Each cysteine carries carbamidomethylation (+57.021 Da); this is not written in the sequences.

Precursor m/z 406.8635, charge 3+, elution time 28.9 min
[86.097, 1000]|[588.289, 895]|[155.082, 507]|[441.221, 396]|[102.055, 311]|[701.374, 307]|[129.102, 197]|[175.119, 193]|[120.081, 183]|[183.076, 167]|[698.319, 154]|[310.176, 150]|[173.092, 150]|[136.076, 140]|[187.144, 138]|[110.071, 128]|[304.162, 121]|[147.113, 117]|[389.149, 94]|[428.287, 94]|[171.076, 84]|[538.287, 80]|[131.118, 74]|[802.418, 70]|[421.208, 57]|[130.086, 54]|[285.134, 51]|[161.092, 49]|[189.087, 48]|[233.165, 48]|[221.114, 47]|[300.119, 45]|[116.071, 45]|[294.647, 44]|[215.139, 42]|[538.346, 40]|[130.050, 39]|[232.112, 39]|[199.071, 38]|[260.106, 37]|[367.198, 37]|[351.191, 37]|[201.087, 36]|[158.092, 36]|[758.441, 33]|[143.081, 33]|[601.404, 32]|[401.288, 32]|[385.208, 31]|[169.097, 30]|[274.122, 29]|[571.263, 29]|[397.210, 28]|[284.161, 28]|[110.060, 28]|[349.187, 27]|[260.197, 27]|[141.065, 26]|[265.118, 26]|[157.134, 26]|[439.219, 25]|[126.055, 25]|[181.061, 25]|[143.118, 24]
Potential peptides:
#1 EAESTIFHER, firm, 99%
Error: +0.8 ppm; Matched intensity: 64%; Bond coverage: 7 of 9; From protein: Pyruvate kinase (A0A5K4EZZ9); Organism: Schistosoma mansoni; Precursor neutral mass: 1217.569 Da; Order taken from the database: E1-A2, E3-S4
Fragment assignments: {"imm L/I": 86.097, "a1": 102.055, "imm H": 110.071, "imm F": 120.081, "y1-NH3": 158.092, "int(ST-CO)": 161.092, "int(ST-H2O)": 171.076, "a2": 173.092, "y1": 175.119, "b2-H2O": 183.076, "int(TI-CO)": 187.144, "int(ST)": 189.087, "b2": 201.087, "int(TI)": 215.139, "y3^2": 221.114, "int(FH)": 285.134, "y4^2": 294.647, "y2": 304.162, "y5^2": 351.191, "y3": 441.221, "y4-NH3": 571.263, "y4": 588.289, "y5": 701.374, "y6": 802.418}

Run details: Sample species: Schistosoma mansoni. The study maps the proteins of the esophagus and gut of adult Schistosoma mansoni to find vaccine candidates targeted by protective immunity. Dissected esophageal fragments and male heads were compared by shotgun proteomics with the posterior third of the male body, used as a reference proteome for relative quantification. Experimental condition: material: esophageal fragment; time: adult, 45 days after mouse infection. Digestion of the proteins employed trypsin.